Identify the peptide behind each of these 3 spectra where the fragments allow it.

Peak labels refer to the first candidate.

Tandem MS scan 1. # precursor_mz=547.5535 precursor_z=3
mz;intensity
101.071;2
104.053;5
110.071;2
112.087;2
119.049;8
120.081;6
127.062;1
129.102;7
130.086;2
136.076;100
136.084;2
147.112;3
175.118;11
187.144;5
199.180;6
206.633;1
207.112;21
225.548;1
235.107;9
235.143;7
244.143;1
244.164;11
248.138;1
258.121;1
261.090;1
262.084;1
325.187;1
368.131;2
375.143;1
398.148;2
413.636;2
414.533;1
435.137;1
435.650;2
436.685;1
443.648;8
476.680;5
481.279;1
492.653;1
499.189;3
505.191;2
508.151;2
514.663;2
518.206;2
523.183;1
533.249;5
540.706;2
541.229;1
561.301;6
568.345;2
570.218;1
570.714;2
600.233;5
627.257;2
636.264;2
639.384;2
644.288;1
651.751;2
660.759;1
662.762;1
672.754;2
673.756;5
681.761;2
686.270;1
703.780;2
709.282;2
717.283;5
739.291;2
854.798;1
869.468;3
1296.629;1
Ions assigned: -
First choice: unidentified

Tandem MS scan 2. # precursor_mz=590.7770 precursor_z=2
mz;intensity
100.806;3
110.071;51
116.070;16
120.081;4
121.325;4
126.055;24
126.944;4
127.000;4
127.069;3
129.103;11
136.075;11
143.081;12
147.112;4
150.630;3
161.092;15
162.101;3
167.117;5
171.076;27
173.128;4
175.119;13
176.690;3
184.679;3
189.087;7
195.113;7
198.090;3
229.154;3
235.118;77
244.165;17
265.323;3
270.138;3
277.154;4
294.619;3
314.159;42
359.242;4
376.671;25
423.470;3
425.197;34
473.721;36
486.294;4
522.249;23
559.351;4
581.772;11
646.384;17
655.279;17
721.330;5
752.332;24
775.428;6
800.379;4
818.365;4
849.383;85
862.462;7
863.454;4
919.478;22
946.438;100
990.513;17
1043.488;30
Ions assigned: -
First choice: no peptide assigned

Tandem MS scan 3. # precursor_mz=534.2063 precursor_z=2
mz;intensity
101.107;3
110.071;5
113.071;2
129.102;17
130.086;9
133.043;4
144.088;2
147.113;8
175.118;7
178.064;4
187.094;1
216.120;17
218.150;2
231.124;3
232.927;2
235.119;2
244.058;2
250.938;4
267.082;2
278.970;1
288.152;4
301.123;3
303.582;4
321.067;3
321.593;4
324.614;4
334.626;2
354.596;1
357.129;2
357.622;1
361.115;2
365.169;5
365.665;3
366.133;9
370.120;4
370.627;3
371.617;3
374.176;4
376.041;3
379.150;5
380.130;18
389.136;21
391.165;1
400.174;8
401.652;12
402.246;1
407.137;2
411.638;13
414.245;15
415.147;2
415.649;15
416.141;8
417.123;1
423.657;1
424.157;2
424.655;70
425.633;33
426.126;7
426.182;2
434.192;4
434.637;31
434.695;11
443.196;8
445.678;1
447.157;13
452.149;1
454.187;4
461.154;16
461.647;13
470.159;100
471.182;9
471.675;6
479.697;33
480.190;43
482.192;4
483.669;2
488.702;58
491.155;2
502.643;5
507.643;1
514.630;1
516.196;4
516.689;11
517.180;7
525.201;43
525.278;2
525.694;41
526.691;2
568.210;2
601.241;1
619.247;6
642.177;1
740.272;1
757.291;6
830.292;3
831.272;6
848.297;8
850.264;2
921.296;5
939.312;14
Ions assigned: 147.113 = y1, 218.150 = y2, 482.192 = y4, 619.247 = y5, 374.176 = y6^2, 454.187 = y7^2, 321.067 = b2, 850.264 = b6, 425.633 = b6^2, 921.296 = b7, 461.154 = b7^2, 129.102 = y1-H2O, 130.086 = y1-NH3, 601.241 = y5-H2O, 301.123 = y5-H2O^2, 365.169 = y6-H2O^2, 365.665 = y6-NH3^2, 445.678 = y7-NH3^2, 568.210 = b4-H2O, 417.123 = b6-NH3^2, 452.149 = b7-H2O^2, 133.043 = a1, 525.201 = prec-H2O^2, 525.694 = prec-NH3^2, 101.107 = K immonium, 110.071 = H immonium
First choice: C[Carbamidomethyl]C[Carbamidomethyl]KHPEAK plus a calcium ion in place of two protons (+37.947 Da), site not determined (confidence 0.90)
Protein match: Albumin (ALB, P02768)
Taxon: Homo sapiens

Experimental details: Species in the dataset: Mycobacterium tuberculosis and Homo sapiens. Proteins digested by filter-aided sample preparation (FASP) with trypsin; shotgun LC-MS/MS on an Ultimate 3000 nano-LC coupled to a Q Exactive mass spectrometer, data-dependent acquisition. Experimental condition: extract: FASP tryptic digest. The enzyme used for digestion was trypsin. For these measurements the instrument was Q Exactive and fragmentation was done by HCD.